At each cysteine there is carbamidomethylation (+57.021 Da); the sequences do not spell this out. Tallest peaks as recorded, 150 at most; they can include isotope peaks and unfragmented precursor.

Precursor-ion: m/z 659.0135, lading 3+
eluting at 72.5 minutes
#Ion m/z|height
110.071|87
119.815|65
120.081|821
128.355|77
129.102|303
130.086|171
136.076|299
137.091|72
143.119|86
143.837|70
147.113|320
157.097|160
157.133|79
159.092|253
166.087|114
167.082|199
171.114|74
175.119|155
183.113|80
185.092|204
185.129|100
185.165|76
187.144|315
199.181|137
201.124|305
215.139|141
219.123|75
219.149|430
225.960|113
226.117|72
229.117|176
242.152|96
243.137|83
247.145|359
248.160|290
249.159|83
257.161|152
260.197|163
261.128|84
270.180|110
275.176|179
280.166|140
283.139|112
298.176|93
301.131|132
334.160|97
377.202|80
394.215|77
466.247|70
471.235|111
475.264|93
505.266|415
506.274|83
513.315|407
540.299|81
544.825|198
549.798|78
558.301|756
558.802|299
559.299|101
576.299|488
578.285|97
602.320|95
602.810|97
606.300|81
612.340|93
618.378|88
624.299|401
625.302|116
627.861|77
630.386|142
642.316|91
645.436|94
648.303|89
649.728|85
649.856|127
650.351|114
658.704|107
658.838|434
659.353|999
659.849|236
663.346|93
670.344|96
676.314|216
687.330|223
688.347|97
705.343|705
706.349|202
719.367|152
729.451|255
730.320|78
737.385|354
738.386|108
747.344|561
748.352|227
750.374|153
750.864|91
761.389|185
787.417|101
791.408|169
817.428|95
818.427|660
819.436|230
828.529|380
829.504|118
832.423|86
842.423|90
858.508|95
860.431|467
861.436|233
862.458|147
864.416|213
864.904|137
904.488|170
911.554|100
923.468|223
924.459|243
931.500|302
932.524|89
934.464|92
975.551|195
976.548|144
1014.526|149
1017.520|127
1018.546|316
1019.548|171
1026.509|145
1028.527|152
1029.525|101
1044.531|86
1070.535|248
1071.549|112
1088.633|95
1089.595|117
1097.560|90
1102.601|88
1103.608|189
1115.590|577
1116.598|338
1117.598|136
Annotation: 129.102 y1-H2O; 130.086 y1-NH3; 136.076 immonium Y; 147.113 y1; 248.160 y2; 280.166 internal IPS-H2O; 283.139 b3; 298.176 internal IPS; 377.202 y3; 505.266 y5; 506.274 y5 iso1; 549.798 y11-NH3++; 558.301 y11++; 558.802 y11++ iso1; 559.299 y11++ iso2; 576.299 y6; 676.314 b6; 687.330 y7-H2O; 705.343 y7; 706.349 y7 iso1; 730.320 b7-NH3; 747.344 b7; 748.352 b7 iso1; 818.427 y8; 819.436 y8 iso1; 842.423 b8-H2O; 860.431 b8; 861.436 b8 iso1; 931.500 y9; 1018.546 y10; 1019.548 y10 iso1; 1026.509 b10-H2O; 1044.531 b10; 1115.590 y11; 1116.598 y11 iso1; 1117.598 y11 iso2
What it could be:
1. GPQYMVAIPSLLEAGAETK (99%)
Modified residues: none
Explained intensity: 38%
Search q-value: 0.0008
Neutral mass: 1974.019 Da
Residues whose order the peaks leave open: G1-Q3, Y4-V6, G15-A16

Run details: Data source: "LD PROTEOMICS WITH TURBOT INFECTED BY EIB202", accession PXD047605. Organism(s): Scophthalmus maximus. Conditions of this sample: material: liver lipid droplets; time: 48 hours post-injection; treatment: PBS injection (control). Enzyme used for proteolysis: trypsin. Spectra were acquired by HCD fragmentation; the instrument was Q Exactive HF.